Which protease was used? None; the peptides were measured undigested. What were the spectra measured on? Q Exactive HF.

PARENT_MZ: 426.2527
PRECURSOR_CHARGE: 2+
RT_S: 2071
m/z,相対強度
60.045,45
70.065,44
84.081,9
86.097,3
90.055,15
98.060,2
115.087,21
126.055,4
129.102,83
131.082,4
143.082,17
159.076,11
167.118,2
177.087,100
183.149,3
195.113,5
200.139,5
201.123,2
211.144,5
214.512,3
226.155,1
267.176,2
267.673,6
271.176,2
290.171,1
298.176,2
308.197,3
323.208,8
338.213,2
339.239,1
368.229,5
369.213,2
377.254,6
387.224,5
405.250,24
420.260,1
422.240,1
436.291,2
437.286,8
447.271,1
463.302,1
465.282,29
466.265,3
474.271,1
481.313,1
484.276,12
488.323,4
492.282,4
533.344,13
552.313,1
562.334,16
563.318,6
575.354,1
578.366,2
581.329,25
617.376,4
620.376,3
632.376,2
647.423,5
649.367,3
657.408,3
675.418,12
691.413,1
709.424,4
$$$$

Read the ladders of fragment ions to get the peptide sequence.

Precursor m/z 426.2527, charge 2+, neutral mass 850.491 Da.

Start at 19.018 (water plus a proton) and follow the y series from the C-terminus:
y1 90.055: +71.037 = A
y2 177.087: +87.032 = S
y3 290.171: +113.084 = L/I
y4 387.224: +97.053 = P
y5 484.276: +97.052 = P
y6 581.329: +97.053 = P
y7 709.424: +128.095 = K
Gap between the last y ion and the whole peptide (MH+): 142.07 = perhaps A + A

b ions: N-terminus first, starting mass one proton (1.007):
b2 143.082: +142.075 = perhaps A + A
b3 271.176: +128.094 = K
b4 368.229: +97.053 = P
b5 465.282: +97.053 = P
b6 562.334: +97.052 = P
b7 675.418: +113.084 = L/I
From the last b ion to the whole peptide (MH+ - H2O): 158.07 = a gap (could be A + S, or G + T, in either order)

Together the steps give {142.075}KPPPLSA, with each open stretch written as its mass. L stands for leucine or isoleucine, which have the same mass.

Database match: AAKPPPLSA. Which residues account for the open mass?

142.075: AA, 142.074 by calculation
Its calculated mass is 850.491 Da, and the precursor gives 850.491.

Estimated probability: 99%
Peak annotations: imm. S at 60.045 | imm. P at 70.065 | imm. K-17 at 84.081 | imm. L/I at 86.097 | y1 at 90.055 | a2 at 115.087 | b2 at 143.082 | y2-18 at 159.076 | int. PP-28 at 167.118 | y2 at 177.087 | int. PL-28 at 183.149 | int. PP at 195.113 | int. AK at 200.139 | int. LS at 201.123 | int. PL at 211.144 | int. KP at 226.155 | b3 at 271.176 | y3 at 290.171 | int. PLS at 298.176 | int. PPL at 308.197 | int. KPP at 323.208 | b7(2+) at 338.213 | b4 at 368.229 | y4-18 at 369.213 | y4 at 387.224 | int. PPPL at 405.250 | int. KPPP at 420.260 | a5 at 437.286 | b5-18 at 447.271 | b5 at 465.282 | y5-18 at 466.265 | y5 at 484.276 | int. PPPLS at 492.282 | b6 at 562.334 | y6-18 at 563.318 | y6 at 581.329 | a7 at 647.423 | b7-18 at 657.408 | b7 at 675.418 | y7-18 at 691.413 | y7 at 709.424